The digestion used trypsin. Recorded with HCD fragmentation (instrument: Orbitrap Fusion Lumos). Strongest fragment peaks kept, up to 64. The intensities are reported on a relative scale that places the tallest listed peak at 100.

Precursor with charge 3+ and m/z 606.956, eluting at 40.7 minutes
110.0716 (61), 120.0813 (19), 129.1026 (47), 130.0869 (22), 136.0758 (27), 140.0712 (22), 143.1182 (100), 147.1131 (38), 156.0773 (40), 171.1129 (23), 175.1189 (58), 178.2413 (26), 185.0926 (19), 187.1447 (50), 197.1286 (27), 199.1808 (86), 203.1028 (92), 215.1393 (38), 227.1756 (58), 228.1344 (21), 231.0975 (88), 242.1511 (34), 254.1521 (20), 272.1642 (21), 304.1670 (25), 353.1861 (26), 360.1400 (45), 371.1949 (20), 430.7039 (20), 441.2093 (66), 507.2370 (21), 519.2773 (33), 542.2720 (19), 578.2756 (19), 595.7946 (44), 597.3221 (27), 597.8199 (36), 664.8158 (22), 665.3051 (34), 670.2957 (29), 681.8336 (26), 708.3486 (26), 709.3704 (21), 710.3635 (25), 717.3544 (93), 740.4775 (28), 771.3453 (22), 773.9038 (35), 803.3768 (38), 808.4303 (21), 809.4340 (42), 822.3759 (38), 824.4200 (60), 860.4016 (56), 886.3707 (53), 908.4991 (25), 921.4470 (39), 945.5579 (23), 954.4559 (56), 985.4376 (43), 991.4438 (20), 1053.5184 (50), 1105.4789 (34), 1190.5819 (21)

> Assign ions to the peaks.
Imm-H = 110.07, y1 = 156.08, a2 = 203.10, b2 = 231.10, b3 = 360.14, internal EIQ = 371.19, y8(2+) = 430.70, y4 = 441.21, y12-H2O(2+) = 664.82, y12-NH3(2+) = 665.31, y7 = 803.38, y8 = 860.40, y9 = 991.44, y10 = 1105.48

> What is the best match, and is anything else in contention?
TEEIQLNMGPQHPSTH, 0.99

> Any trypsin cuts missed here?
None were missed.